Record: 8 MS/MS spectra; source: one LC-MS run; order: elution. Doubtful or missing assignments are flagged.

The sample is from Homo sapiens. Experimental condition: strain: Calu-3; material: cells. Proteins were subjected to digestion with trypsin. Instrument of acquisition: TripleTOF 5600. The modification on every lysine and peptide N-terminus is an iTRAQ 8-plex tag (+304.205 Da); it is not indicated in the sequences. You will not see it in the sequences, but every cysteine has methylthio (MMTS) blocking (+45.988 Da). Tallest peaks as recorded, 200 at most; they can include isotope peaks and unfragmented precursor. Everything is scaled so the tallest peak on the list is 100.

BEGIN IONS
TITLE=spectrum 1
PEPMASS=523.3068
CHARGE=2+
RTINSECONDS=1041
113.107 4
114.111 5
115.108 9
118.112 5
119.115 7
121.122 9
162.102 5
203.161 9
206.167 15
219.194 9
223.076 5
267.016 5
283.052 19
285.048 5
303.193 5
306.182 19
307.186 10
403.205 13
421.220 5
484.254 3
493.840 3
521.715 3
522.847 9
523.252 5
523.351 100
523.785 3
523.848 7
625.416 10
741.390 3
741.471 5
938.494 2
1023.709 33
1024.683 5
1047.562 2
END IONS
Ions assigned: no assignments
Sequences that fit: unassigned

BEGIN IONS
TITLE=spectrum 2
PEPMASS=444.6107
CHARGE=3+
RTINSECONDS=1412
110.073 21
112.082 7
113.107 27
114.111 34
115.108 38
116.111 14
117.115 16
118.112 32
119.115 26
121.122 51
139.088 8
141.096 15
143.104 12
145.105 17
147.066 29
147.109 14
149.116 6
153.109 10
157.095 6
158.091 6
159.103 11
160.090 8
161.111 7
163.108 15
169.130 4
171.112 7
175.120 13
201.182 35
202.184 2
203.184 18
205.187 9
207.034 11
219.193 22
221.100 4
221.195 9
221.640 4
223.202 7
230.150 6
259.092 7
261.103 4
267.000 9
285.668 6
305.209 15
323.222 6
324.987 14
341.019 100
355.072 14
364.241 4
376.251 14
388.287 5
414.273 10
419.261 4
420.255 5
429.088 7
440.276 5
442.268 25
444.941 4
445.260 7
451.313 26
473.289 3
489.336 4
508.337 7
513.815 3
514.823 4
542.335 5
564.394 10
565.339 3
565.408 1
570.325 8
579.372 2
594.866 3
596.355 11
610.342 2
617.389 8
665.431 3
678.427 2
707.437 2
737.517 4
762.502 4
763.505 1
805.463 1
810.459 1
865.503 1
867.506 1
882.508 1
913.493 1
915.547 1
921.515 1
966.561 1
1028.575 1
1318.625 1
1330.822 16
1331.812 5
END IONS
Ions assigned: no assignments
Sequences that fit: not identified

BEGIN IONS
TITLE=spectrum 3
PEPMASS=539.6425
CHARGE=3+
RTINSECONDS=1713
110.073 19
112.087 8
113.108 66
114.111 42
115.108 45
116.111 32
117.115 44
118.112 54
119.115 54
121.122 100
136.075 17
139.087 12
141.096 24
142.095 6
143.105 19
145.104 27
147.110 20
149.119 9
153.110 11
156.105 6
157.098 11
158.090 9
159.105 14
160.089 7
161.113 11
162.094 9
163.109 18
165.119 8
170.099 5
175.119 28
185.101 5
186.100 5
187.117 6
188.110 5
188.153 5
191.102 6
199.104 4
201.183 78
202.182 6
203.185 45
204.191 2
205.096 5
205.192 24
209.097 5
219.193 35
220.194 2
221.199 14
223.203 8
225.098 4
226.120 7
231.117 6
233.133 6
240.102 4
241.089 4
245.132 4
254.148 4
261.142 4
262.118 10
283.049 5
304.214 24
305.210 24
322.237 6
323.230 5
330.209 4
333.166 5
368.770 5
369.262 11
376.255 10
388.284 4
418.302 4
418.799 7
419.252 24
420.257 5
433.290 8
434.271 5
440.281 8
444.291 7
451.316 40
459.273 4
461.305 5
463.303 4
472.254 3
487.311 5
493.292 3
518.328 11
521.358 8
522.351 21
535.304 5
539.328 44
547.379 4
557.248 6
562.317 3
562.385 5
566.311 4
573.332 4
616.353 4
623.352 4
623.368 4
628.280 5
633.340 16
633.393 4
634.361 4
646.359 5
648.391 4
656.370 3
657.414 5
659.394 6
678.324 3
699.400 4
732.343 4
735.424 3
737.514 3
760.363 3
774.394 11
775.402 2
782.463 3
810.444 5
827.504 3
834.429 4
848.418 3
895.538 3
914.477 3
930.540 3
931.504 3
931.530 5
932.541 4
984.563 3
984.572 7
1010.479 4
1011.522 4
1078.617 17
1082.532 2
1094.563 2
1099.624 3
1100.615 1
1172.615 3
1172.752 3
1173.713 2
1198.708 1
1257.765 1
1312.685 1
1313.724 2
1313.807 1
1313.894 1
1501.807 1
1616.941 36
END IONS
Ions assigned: 175.119 [y1 +R], 304.214 [y2^2+ +K], 984.572 [y5 +VYD], 1099.624 [y6 +D], 419.252 [b1 +N], 518.328 [b2 +V], 633.340 [b3 +D], 158.090 [y1-NH3], 112.087 [immonium R-NH3], 136.075 [immonium Y], 305.210 [cleaved tag], 113.108 [reporter], 114.111 [reporter], 115.108 [reporter], 116.111 [reporter], 117.115 [reporter], 118.112 [reporter], 119.115 [reporter], 121.122 [reporter], 420.257 [b1 iso1]
Sequences that fit:
1. NVDVYDKR [toss-up, 40%]
2. anything else [toss-up, 60%]

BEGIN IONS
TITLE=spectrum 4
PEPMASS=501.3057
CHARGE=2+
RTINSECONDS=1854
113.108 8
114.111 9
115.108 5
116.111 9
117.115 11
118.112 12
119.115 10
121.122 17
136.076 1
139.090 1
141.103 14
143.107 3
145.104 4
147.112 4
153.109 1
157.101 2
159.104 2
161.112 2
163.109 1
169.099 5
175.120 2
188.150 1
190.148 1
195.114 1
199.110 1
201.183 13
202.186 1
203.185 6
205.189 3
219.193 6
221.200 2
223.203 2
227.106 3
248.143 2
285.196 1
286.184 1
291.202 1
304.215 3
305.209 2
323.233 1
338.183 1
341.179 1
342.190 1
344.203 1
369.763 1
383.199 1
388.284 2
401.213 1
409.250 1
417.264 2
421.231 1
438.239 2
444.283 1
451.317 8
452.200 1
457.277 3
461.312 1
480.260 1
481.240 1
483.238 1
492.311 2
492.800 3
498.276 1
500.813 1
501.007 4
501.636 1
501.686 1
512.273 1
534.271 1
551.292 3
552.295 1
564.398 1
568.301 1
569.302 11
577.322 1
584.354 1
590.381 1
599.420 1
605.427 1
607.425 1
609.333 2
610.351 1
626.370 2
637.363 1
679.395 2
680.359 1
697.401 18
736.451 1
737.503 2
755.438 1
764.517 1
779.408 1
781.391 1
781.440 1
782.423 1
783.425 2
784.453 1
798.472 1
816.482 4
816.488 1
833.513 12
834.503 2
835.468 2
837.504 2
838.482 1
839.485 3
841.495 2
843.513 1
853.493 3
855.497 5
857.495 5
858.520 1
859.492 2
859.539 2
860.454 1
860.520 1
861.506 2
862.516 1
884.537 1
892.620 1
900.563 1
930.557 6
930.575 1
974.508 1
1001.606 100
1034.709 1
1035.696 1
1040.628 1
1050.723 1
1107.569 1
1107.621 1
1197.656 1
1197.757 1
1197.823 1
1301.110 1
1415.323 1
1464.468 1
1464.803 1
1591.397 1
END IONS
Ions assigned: no assignments
Sequences that fit: unassigned

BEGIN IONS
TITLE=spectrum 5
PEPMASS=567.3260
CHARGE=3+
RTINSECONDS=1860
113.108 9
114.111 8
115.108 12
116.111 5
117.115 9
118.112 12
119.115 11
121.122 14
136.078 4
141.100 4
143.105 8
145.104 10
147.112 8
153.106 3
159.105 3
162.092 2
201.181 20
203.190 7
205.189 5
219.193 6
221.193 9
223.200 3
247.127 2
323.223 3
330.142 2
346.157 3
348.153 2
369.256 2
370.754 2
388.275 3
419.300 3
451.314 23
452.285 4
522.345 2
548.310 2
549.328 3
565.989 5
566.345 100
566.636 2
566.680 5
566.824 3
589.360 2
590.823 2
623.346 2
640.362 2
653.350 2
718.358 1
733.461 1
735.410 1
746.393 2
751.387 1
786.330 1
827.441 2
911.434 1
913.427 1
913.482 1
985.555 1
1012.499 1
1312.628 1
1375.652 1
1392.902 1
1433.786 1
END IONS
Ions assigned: no assignments
Sequences that fit: not identified

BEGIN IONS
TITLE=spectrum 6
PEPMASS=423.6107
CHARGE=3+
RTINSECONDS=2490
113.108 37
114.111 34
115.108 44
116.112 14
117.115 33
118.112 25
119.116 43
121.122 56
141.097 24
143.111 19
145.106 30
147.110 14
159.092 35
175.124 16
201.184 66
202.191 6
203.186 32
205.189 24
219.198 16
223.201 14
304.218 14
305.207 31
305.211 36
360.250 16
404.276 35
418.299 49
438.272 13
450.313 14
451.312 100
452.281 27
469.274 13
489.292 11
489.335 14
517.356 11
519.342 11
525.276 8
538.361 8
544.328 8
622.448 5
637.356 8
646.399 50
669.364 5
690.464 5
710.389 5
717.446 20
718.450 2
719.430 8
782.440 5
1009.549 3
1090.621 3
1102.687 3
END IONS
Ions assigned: no assignments
Sequences that fit: no reliable match

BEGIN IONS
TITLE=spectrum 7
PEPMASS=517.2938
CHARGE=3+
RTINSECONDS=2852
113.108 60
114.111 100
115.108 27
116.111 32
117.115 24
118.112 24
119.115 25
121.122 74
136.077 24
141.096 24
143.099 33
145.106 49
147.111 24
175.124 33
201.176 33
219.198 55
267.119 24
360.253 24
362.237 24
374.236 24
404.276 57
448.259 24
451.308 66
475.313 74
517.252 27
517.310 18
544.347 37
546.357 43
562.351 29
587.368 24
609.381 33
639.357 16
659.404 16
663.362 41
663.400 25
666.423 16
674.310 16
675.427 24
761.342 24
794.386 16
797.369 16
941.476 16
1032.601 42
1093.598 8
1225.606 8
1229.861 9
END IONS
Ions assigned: no assignments
Sequences that fit: no confident match

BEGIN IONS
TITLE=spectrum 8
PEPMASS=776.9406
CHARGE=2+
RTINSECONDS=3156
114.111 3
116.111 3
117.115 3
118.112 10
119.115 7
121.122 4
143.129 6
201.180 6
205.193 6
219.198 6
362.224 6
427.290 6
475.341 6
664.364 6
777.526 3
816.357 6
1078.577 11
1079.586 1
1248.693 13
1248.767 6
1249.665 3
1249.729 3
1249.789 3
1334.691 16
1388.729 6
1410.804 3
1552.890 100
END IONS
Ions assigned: no assignments
Sequences that fit: unassigned